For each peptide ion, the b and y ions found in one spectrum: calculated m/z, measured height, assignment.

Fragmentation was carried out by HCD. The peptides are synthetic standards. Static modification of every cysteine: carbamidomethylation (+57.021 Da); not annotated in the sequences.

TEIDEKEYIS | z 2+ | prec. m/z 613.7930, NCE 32
106.050	12	y1
219.134	12	y2
231.098	100	b2
344.182	4	b3
382.197	1	y3
423.198	2	b7^2
459.209	5	b4
504.730	2	b8^2
588.251	5	b5
639.335	8	y5
716.346	4	b6
768.377	10	y6
845.389	28	b7
883.404	19	y7
996.488	21	y8
1008.452	37	b8
1121.536	2	b9
1125.531	1	y9

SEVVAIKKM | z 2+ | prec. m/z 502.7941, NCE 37
150.058	8	y1
217.082	100	b2
278.153	30	y2
295.688	3	y5^2
316.150	27	b3
345.223	4	y6^2
394.757	4	y7^2
406.248	30	y3
486.256	3	b5
519.332	8	y4
590.369	26	y5
599.340	6	b6
689.438	20	y6
788.506	9	y7

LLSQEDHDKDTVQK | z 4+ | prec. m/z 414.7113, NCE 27
147.113	20	y1
227.175	25	b2
275.171	14	y2
295.661	1	y5^2
314.207	1	b3
324.170	3	y8^3
359.708	5	y6^2
362.512	3	y9^3
374.240	6	y3
417.222	6	y7^2
448.213	9	y11^3
475.287	18	y4
477.223	96	y12^3
485.751	34	y8^2
503.911	1	b13^3
514.918	24	y13^3
543.265	24	y9^2
590.314	12	y5
607.786	100	y10^2
671.815	34	y11^2
715.331	97	y12^2
718.409	7	y6
833.436	6	y7
970.495	3	y8
1085.522	1	y9
1214.565	1	y10

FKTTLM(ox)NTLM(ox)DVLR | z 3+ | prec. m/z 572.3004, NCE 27
175.119	8	y1
276.171	18	b2
288.203	10	y2
325.171	8	y5^2
369.696	4	b6^2
377.218	3	b3
381.713	9	y6^2
387.271	11	y3
426.718	5	b7^2
432.236	4	y7^2
477.242	19	b8^2
478.266	4	b4
489.258	3	y8^2
502.298	37	y4
533.784	2	b9^2
562.776	6	y9^2
591.350	11	b5
607.301	2	b10^2
619.318	4	y10^2
649.334	100	y5
664.815	1	b11^2
669.841	1	y11^2
720.365	4	y12^2
738.385	8	b6
762.418	40	y6
784.413	4	y13^2
852.428	8	b7
863.466	8	y7
953.476	10	b8
977.508	12	y8
1066.560	3	b9
1124.544	1	y9

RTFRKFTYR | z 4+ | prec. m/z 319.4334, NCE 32
169.595	1	y2^2
175.119	75	y1
203.116	1	b3^2
220.119	1	y3^2
258.156	18	b2
281.166	38	b4^2
338.182	100	y2
345.214	44	b5^2
435.751	2	y6^2
439.230	42	y3
509.285	3	y7^2
561.326	7	b4
586.298	9	y4
714.393	2	y5

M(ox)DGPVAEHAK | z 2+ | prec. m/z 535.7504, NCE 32
147.113	59	y1
218.150	35	y2
263.070	97	b2
320.091	29	b3
355.209	49	y3
376.208	23	y7^2
404.719	26	y8^2
484.251	25	y4
555.289	90	y5
654.357	25	y6
751.410	99	y7
808.431	100	y8
923.458	23	y9

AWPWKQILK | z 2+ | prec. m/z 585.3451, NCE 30
147.113	6	y1
258.124	22	b2
260.197	3	y2
355.176	1	b3
373.281	1	y3
408.261	1	y6^2
456.787	100	y7^2
501.340	3	y4
549.827	5	y8^2
629.434	8	y5
797.409	1	b6
815.514	8	y6
910.493	2	b7
912.567	54	y7
1023.577	1	b8

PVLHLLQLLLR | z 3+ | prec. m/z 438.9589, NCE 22
175.119	11	y1
197.128	7	b2
224.139	4	b4^2
280.681	28	b5^2
288.203	18	y2
321.719	5	y5^2
337.223	45	b6^2
378.261	17	y6^2
401.253	41	b7^2
401.287	24	y3
447.271	40	b4
457.795	15	b8^2
503.332	18	y8^2
514.371	65	y4
559.874	57	y9^2
560.355	72	b5
609.408	40	y10^2
642.430	100	y5
673.440	22	b6
755.514	21	y6
801.498	19	b7
868.598	5	y7
914.582	4	b8

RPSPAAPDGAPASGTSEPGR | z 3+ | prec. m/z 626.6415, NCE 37
175.119	10	y1
219.627	1	b4^2
232.140	2	y2
254.161	5	b2
255.145	1	b5^2
290.664	2	b6^2
323.661	1	y6^2
329.193	65	y3
339.190	2	b7^2
341.193	2	b3
396.704	3	b8^2
425.214	12	b9^2
458.236	7	y4
460.733	5	b10^2
479.733	29	y10^2
509.283	14	b5
544.778	1	b12^2
545.268	26	y5
580.320	87	b6
646.315	19	y6
649.802	1	y14^2
677.373	1	b7
685.321	5	y15^2
703.337	49	y7
775.366	4	b17^2
790.369	99	y8
792.400	32	b8
849.421	67	b9
861.406	53	y9
861.408	53	y19^2
920.458	100	b10
958.459	76	y10
1029.496	1	y11
1086.517	2	y12
1088.548	2	b12
1201.544	2	y13
1232.602	1	b14
1298.597	1	y14